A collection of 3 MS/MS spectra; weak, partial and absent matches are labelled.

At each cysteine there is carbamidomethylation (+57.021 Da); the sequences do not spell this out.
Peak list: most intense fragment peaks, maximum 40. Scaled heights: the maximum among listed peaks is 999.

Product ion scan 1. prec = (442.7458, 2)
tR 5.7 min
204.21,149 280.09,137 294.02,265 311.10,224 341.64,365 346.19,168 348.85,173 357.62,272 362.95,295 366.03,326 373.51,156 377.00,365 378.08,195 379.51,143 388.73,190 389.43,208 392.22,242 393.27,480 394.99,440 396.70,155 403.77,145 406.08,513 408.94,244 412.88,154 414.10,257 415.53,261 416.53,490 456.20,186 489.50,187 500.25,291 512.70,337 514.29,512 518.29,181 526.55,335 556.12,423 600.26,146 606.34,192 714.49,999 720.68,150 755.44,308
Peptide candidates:
#1 VASLHTEK (0.95)
Fragment annotation:
377.00: y3
393.27: y7^2
514.29: y4
714.49: y6

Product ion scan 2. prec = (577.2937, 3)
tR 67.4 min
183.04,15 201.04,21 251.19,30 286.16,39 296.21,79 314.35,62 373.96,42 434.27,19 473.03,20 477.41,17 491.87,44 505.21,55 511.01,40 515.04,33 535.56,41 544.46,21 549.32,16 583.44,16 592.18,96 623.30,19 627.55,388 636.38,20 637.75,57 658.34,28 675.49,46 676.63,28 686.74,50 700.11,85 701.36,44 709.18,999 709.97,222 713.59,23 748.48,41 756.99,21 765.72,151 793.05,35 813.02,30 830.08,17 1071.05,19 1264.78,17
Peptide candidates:
#1 [Formyl]-ATLYALSHAVNNYHK (0.70)
#2 AT[Formyl]LYALSHAVNNYHK (0.15)
These differ only in where the modification sits.
Fragment annotation (top candidate):
201.04: b2
286.16: a3
296.21: b3-H2O
314.35: b3
477.41: b4
491.87: y8^2
511.01: y13^3
535.56: y9^2
592.18: y10^2
627.55: y11^2
658.34: y5-NH3
675.49: y5
700.11: y12-H2O^2
709.18: y12^2
748.48: b7
765.72: y13^2

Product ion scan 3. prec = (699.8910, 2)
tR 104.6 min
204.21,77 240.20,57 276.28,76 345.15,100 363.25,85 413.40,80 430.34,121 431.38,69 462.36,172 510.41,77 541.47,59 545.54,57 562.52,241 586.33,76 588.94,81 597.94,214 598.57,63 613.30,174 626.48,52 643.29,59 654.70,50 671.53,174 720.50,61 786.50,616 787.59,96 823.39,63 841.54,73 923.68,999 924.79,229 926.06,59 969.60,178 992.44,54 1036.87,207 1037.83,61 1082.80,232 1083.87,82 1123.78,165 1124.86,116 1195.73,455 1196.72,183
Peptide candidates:
#1 GFASLHDLQLLGK (0.99)
Fragment annotation:
204.21: y2
276.28: b3
345.15: b4-H2O
363.25: b4
413.40: y4-NH3
430.34: y4
462.36: y8^2
541.47: y5-NH3
562.52: y10^2
588.94: y11-H2O^2
597.94: y11^2
613.30: b6
671.53: y6
786.50: y7
787.59: y7 iso1
823.39: b8-H2O
841.54: b8
923.68: y8
924.79: y8 iso1
969.60: b9
1036.87: y9
1037.83: y9 iso1
1082.80: b10
1083.87: b10 iso1
1123.78: y10
1124.86: y10 iso1
1195.73: b11
1196.72: b11 iso1

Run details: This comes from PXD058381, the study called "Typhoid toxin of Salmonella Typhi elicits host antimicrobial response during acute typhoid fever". The sample is from Homo sapiens. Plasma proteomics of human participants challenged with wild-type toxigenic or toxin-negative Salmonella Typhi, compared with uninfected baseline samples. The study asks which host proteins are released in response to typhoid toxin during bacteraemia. Proteolytic enzyme: trypsin. Acquisition: CID on LTQ Orbitrap Elite. Expect fragment mass errors of up to 0.5 m/z.